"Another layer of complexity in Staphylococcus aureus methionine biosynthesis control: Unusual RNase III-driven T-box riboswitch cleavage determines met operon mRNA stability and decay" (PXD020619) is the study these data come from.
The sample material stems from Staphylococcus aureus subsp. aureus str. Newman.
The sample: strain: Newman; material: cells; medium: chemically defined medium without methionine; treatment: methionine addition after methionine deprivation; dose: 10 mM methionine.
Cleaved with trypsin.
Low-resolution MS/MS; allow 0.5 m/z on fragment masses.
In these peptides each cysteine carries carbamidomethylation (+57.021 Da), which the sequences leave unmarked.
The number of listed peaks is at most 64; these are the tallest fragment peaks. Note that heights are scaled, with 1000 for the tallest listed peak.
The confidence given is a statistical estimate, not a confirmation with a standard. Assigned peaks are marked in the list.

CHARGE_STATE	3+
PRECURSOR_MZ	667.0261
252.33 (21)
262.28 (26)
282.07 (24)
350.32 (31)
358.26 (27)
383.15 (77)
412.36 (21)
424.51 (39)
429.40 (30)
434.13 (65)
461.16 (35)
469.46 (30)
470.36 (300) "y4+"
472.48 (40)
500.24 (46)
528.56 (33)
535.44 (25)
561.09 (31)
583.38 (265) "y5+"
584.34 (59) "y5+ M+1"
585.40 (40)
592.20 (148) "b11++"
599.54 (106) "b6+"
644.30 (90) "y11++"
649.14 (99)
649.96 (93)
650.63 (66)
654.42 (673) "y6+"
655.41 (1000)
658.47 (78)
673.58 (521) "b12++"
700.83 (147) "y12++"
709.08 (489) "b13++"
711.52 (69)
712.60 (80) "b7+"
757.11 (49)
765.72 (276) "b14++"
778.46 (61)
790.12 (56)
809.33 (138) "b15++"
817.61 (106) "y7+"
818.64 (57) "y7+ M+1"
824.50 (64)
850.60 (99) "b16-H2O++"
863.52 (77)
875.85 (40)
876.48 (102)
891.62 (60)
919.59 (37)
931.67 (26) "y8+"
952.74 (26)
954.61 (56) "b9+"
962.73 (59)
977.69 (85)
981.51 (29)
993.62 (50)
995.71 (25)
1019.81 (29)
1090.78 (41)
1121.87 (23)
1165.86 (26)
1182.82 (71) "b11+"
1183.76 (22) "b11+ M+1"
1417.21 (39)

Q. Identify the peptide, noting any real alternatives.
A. APAIFVIQNNNYAISTPR(+10.01)
Match confidence: secure

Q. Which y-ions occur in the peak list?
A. y4, y5, y6, y7, y8, y11 and y12.

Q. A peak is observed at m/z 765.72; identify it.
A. mz=765.72; ion=b14++; description=the first 14 residues (APAIFVIQNNNYAI), charge 2+